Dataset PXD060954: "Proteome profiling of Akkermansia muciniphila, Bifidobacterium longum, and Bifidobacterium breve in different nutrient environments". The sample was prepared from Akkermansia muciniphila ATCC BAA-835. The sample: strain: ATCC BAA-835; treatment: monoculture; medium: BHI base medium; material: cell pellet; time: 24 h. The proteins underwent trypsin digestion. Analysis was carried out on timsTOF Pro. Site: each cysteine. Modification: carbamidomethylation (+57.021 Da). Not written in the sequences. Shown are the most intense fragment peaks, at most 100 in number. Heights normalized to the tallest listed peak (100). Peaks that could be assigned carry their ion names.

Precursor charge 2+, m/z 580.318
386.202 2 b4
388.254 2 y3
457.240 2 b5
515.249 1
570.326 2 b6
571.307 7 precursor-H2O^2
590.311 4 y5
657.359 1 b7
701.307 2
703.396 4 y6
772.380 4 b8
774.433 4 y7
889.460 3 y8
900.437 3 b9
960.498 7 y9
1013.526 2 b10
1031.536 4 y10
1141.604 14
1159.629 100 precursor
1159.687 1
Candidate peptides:
  KAADALSDQLK, probability 99%
Chemical formula: C49H86N14O18
Explained intensity: 89%
Bond coverage: 10 of 10
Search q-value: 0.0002